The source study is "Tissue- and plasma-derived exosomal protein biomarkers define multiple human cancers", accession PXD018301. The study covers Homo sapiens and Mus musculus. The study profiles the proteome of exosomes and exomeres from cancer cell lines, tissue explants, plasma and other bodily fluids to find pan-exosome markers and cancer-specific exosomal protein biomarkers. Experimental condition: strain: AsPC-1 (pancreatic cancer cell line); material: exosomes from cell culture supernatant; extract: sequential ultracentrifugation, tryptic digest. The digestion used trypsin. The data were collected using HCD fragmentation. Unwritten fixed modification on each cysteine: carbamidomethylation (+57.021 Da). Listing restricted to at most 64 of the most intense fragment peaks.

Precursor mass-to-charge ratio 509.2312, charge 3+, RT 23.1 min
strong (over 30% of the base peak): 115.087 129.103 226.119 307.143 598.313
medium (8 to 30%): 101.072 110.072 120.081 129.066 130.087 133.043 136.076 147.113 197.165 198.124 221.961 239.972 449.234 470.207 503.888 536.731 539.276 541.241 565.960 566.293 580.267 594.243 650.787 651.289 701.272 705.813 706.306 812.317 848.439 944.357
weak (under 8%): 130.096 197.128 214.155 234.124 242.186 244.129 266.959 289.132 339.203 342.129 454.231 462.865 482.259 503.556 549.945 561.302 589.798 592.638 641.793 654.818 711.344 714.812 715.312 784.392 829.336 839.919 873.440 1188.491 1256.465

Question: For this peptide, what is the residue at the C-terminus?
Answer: The residue is lysine (K).

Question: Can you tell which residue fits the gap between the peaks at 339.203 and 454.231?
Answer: The residue matching the gap of 115.028 is aspartate (D), residue mass 115.027.

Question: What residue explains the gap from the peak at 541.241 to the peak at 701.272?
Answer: The spacing of 160.031 matches cysteine (C) with carbamidomethylation, whose residue mass is 160.031.

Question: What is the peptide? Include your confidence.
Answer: {"PQLDKDQCAYCK": "99%"}

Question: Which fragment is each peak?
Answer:
mz,ion
101.072,imm Q
129.103,y1-H2O
130.087,y1-NH3
133.043,imm C(cam)
136.076,imm Y
147.113,y1
198.124,a2
226.119,b2
289.132,y2-H2O
307.143,y2
339.203,b3
454.231,b4
470.207,y3
503.556,prec-NH3³⁺
536.731,y8²⁺
541.241,y4
594.243,y9²⁺
650.787,y10²⁺
651.289,y10²⁺ iso1
701.272,y5
705.813,y11-H2O²⁺
706.306,y11-NH3²⁺
714.812,y11²⁺
715.312,y11²⁺ iso1
812.317,y6-NH3
829.336,y6
944.357,y7